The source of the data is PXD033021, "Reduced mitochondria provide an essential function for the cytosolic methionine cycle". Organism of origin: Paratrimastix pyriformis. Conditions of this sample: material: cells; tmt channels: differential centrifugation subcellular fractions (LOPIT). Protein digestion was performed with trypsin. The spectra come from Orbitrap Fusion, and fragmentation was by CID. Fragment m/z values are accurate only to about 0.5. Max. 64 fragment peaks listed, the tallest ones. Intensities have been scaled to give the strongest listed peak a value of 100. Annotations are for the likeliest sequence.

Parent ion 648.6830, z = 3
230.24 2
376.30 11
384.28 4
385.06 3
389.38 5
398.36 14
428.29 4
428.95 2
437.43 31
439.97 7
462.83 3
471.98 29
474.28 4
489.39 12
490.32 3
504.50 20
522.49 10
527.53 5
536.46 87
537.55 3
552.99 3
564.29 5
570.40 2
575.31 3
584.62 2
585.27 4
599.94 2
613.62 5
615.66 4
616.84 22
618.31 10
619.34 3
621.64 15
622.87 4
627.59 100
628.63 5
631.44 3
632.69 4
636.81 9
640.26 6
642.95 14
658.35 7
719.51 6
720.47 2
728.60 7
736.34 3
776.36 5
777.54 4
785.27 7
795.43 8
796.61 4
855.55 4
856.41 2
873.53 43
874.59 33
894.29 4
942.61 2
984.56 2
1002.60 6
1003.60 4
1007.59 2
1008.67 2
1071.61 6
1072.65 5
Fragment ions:
376.30	y_1 +K[+229.1629]
489.39	y_2 +L
618.31	y_3 +E
719.51	y_4 +T
873.53	y_6 +PG
437.43	y_6²⁺
1002.60	y_7 +E
575.31	y_8²⁺ +M[+15.9949]
474.28	b_2 +[+229.1629]-ML
658.35	b_4 +PS
795.43	b_5 +H
398.36	b_5²⁺
942.61	b_6 +M[+15.9949]
471.98	b_6²⁺
1071.61	b_7 +E
536.46	b_7²⁺
855.55	y_6-H2O
642.95	parent-H2O³⁺
490.32	y_2 isotope
619.34	y_3 isotope
720.47	y_4 isotope
796.61	b_5 isotope
856.41	y_6-H2O isotope
1003.60	y_7 isotope
First choice: [+229.1629]-MLPSHM[+15.9949]EPGTELK[+229.1629]
Confidence: high
Other possibilities: none
Error: +0.5 ppm
Intensity explained: 48%
Bond coverage: 9 of 12
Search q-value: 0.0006
Specificity: one end was not made by the enzyme